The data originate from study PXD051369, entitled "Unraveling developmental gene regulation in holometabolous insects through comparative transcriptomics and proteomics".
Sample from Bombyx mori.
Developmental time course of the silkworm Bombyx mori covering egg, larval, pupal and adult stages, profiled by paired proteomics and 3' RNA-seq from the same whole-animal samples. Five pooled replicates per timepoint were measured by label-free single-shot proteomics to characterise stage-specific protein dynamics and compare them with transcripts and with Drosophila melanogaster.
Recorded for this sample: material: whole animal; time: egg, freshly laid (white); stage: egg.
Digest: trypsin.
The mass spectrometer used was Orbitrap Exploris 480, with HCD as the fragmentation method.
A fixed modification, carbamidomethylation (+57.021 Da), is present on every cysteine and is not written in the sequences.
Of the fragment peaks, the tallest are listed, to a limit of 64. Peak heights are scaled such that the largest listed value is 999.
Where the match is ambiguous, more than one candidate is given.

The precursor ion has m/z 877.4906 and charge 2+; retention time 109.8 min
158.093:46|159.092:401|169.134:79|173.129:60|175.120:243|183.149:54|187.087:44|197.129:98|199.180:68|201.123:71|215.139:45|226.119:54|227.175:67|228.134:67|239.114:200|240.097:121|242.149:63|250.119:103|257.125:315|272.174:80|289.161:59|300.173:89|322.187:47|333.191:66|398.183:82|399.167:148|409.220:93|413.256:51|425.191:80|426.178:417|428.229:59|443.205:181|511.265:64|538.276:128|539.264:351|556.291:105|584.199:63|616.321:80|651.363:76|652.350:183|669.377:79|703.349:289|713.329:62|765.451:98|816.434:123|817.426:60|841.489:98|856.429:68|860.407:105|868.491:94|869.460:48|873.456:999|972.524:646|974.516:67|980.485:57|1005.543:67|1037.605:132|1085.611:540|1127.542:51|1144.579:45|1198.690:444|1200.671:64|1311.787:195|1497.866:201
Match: QQWLLLVGISAQQNR (99%)
Error: +1.8 ppm; Matched intensity: 76%; Measured neutral mass: 1752.967 Da; Order not shown by the fragments: A11-Q13
Explained peaks:
* 175.12 = y1
* 289.16 = y2
* 616.32 = y5
* 703.35 = y6
* 816.43 = y7
* 873.46 = y8
* 972.52 = y9
* 1085.61 = y10
* 1198.69 = y11
* 1311.79 = y12
* 1497.87 = y13
* 257.13 = b2
* 443.21 = b3
* 556.29 = b4
* 669.38 = b5
* 158.09 = y1-17
* 856.43 = y8-17
* 428.23 = y8-18^2
* 239.11 = b2-18
* 240.10 = b2-17
* 425.19 = b3-18
* 426.18 = b3-17
* 538.28 = b4-18
* 539.26 = b4-17
* 651.36 = b5-18
* 652.35 = b5-17
* 868.49 = p-18^2
* 173.13 = internal IS-28
* 199.18 = internal LL-28
* 201.12 = internal IS
* 227.18 = internal LL
* 300.17 = internal WL
* 413.26 = internal WLL
* 159.09 = Imm-W